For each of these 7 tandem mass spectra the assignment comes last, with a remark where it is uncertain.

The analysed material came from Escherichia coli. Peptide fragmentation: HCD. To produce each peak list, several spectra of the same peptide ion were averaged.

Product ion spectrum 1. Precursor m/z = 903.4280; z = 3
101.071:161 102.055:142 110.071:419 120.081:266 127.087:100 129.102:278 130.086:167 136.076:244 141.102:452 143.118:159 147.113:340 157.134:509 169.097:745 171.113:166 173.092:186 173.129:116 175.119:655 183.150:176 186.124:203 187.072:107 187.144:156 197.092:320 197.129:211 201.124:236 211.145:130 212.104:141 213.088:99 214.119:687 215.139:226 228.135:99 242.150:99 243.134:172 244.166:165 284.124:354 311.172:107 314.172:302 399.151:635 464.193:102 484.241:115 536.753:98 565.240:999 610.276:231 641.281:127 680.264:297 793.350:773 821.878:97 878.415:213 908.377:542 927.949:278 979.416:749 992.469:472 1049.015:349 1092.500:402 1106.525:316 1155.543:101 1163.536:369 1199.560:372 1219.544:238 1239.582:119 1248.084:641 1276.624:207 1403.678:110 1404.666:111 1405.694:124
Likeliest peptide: VNPADDIEVINTELALADLDTC(cam)ER with a sodium ion in place of a proton (+21.982 Da) (unlocalised)
Conf.: 0.99
Runners-up: none
Protein: Ribosome-binding ATPase YchF (ychF, P0ABU2); Position in protein: 119-142
What each peak is: 175.119 y1, 464.193 y3, 565.240 y4, 680.264 y5, 793.350 y6, 908.377 y7, 979.416 y8, 1092.500 y9, 1163.536 y10, 1276.624 y11, 821.878 y14++, 878.415 y15++, 927.949 y16++, 992.469 y17++, 1049.015 y18++, 1106.525 y19++, 1199.560 y21++, 1248.084 y22++, 214.119 b2, 311.172 b3, 1239.582 y22-NH3++, 197.092 b2-NH3, 186.124 a2, 141.102 internal-PA-CO, 169.097 internal-PA, 187.072 internal-AD, 212.104 internal-NP, 215.139 internal-IE-CO, 228.135 internal-IN, 243.134 internal-IE, 284.124 internal-PAD, 399.151 internal-PADD, 641.281 internal-PADDIE, 102.055 immonium E

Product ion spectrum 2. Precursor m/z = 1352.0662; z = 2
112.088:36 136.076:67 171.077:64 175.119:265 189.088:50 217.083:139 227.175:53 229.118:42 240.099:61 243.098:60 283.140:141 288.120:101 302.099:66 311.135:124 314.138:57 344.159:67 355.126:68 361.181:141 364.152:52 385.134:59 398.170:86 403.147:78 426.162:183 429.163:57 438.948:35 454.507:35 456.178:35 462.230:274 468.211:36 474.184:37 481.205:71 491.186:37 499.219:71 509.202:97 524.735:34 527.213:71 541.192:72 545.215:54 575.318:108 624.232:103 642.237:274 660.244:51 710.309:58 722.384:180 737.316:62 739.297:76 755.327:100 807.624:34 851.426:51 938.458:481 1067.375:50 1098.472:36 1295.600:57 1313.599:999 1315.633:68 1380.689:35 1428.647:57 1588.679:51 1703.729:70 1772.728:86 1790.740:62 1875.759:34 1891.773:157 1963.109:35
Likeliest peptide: TDADAADLITSDC(-nh3)DPYDSEFITGER
Conf.: 0.99
Runners-up: none
Elemental formula: C113H167N27O48S; Intensity explained: 64%; Protein: Isocitrate lyase (aceA, P0A9G6); Position in protein: 233-257; Stretches of unproven order: T1-D2, L8-C13, P15-D17, G23-E24
What each peak is: 175.119 y1, 361.181 y3, 462.230 y4, 575.318 y5, 722.384 y6, 851.426 y7, 938.458 y8, 1313.599 y11, 1428.647 y12, 217.083 b2, 288.120 b3, 403.147 b4, 474.184 b5, 545.215 b6, 660.244 b7, 344.159 y3-NH3, 1295.600 y11-H2O, 385.134 b4-H2O, 456.178 b5-H2O, 527.213 b6-H2O, 642.237 b7-H2O, 755.327 b8-H2O, 189.088 a2, 227.175 internal-LI, 229.118 internal-DL, 302.099 internal-DAD, 364.152 internal-SEF, 739.297 internal-PYDSEF, 112.088 immonium R-NH3, 136.076 immonium Y

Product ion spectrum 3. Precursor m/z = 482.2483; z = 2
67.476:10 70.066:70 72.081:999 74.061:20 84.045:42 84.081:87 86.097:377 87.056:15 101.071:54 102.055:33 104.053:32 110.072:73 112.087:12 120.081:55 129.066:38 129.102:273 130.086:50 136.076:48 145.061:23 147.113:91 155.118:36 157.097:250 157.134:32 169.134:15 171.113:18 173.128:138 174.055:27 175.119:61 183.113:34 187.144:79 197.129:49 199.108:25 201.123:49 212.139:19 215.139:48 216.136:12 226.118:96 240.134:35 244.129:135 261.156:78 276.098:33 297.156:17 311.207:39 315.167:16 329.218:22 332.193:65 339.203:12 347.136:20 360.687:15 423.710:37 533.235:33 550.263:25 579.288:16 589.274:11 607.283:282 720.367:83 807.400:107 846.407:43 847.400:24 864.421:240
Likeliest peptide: VGSLGW(diox)ANK
Conf.: 0.99
Runners-up: none
Elemental formula: C42H66N12O14; Intensity explained: 79%; Protein: Outer membrane porin C (ompC, P06996); Position in protein: 268-276; Stretches of unproven order: none
What each peak is: 147.113 y1, 261.156 y2, 332.193 y3, 550.263 y4, 607.283 y5, 720.367 y6, 360.687 y6++, 807.400 y7, 864.421 y8, 157.097 b2, 244.129 b3, 130.086 y1-NH3, 315.167 y3-NH3, 533.235 y4-NH3, 846.407 y8-H2O, 847.400 y8-NH3, 423.710 y8-H2O++, 226.118 b3-H2O, 339.203 b4-H2O, 129.102 a2, 216.136 a3, 145.061 internal-GS, 171.113 internal-LG, 173.128 internal-SL-CO, 183.113 internal-SL-H2O, 201.123 internal-SL, 276.098 internal-GW(diox), 347.136 internal-GW(diox)A, 72.081 immonium V, 84.081 immonium K-NH3, 86.097 immonium L/I, 87.056 immonium N

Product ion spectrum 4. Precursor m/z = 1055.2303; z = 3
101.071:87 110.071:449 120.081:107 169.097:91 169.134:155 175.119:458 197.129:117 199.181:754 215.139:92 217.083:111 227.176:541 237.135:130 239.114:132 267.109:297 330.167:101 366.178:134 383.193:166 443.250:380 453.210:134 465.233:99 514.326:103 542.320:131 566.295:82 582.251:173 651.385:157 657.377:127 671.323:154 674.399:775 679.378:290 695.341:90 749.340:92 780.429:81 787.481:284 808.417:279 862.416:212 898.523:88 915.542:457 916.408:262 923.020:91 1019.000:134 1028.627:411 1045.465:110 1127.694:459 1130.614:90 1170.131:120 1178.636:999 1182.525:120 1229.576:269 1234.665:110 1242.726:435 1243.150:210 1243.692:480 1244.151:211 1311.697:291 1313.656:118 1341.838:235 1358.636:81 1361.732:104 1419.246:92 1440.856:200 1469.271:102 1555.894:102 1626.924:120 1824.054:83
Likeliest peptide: IITDVHEPSQAQPVADVVDVIQLPAFLAR with a sodium ion in place of a proton (+21.982 Da) (unlocalised)
Conf.: 0.99
Runners-up: none
Protein: 2-dehydro-3-deoxyphosphooctonate aldolase (kdsA, P0A715); Position in protein: 92-120
What each peak is: 175.119 y1, 674.399 y6, 787.481 y7, 915.542 y8, 1028.627 y9, 1127.694 y10, 1242.726 y11, 1440.856 y13, 1555.894 y14, 1626.924 y15, 1243.150 y23++, 1311.697 y24++, 1469.271 y27++, 227.176 b2, 443.250 b4, 542.320 b5, 679.378 b6, 671.323 b12++, 862.416 b16++, 1019.000 b19++, 657.377 y6-NH3, 898.523 y8-NH3, 199.181 a2, 514.326 a5, 651.385 a6, 169.097 internal-PA, 169.134 internal-PV-CO, 197.129 internal-PV, 215.139 internal-IT, 217.083 internal-TD, 237.135 internal-VH, 330.167 internal-ITD, 383.193 internal-PVAD, 453.210 internal-TDVH, 101.071 immonium Q, 110.071 immonium H, 120.081 immonium F

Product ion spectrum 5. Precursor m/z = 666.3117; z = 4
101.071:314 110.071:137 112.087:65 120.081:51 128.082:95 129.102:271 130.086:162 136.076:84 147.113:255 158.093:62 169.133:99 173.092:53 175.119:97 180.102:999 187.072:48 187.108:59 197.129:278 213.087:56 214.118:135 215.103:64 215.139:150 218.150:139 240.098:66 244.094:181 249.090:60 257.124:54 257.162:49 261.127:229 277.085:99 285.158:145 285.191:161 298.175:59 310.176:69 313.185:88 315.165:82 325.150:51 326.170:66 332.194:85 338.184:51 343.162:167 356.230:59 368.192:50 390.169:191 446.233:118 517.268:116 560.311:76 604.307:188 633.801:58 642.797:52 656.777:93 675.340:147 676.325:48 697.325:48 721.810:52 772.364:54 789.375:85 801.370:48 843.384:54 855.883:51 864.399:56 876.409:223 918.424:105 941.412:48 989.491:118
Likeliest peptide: LM(ox)EIAQQQHAQQQTAGADASANNAK + a sodium ion in place of a proton (+21.982 Da) (site open)
Conf.: 0.90
Runners-up: none
Protein: Chaperone protein DnaK (dnaK, P0A6Y8); Position in protein: 598-622
What each peak is: 147.113 y1, 218.150 y2, 332.194 y3, 446.233 y4, 517.268 y5, 604.307 y6, 675.340 y7, 801.370 y23+++, 261.127 b2, 390.169 b3, 129.102 y1-H2O, 130.086 y1-NH3, 315.165 y3-NH3, 197.129 b2-CH4SO, 326.170 b3-CH4SO, 313.185 internal-IAQ, 101.071 immonium Q, 110.071 immonium H

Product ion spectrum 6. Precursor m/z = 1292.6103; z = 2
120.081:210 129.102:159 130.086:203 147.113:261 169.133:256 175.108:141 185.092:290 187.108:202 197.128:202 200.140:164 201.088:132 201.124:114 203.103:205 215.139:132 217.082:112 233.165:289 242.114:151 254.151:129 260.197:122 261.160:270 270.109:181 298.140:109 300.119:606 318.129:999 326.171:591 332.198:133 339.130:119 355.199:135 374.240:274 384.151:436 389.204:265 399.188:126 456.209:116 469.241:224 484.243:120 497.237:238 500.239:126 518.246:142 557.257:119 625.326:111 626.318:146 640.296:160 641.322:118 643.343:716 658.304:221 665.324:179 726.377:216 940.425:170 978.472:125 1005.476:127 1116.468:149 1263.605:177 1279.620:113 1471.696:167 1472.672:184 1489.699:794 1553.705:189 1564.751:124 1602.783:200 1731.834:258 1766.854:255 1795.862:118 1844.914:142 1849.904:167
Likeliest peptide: TTDVTGTIELPEGVEM(ox)VMPGDNIK, carrying a sodium ion in place of a proton (+21.982 Da) at an undetermined site
Conf.: 0.75
Runners-up: TTDVTGTIELPEGVEMVM(ox)PGDNIK and a sodium ion in place of a proton (+21.982 Da), position not fixed by the fragments (confidence 0.25)
The peaks do not settle the modification site.
What each peak is, taking the likeliest candidate: 147.113 y1, 260.197 y2, 374.240 y3, 643.343 y6, 1553.705 y14, 1005.476 y18++, 203.103 b2, 318.129 b3, 518.246 b5, 1279.620 b12, 1564.751 b15, 129.102 y1-H2O, 130.086 y1-NH3, 625.326 y6-H2O, 626.318 y6-NH3, 1489.699 y14-CH4SO, 1602.783 y15-CH4SO, 1731.834 y16-CH4SO, 1844.914 y17-CH4SO, 185.092 b2-H2O, 300.119 b3-H2O, 399.188 b4-H2O, 500.239 b5-H2O, 557.257 b6-H2O, 658.304 b7-H2O, 175.108 a2, 270.109 internal-PGD, 384.151 internal-PGDN, 497.237 internal-PGDNI

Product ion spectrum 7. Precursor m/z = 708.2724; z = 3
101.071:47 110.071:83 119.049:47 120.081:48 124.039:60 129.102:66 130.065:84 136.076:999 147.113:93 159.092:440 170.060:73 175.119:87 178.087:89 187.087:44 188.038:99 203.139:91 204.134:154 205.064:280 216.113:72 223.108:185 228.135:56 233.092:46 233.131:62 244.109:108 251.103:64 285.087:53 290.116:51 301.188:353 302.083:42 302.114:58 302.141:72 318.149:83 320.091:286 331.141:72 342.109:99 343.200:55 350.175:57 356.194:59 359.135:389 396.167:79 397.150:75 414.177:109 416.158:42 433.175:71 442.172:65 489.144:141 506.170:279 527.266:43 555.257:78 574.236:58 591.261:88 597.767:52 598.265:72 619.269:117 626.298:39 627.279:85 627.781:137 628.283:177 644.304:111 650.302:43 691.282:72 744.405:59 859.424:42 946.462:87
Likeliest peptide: YSGWVESSDNDEHYDPGK with a potassium ion in place of a proton (+37.956 Da); the site is not settled
Conf.: 0.90
Runners-up: none
Protein: Protease 7 (ompT, P09169); Position in protein: 220-237
What each peak is: 147.113 y1, 204.134 y2, 301.188 y3, 442.172 y7++, 251.103 b2, 129.102 y1-H2O, 233.092 b2-H2O, 290.116 b3-H2O, 223.108 a2, 331.141 internal-SGW, 110.071 immonium H, 136.076 immonium Y, 159.092 immonium W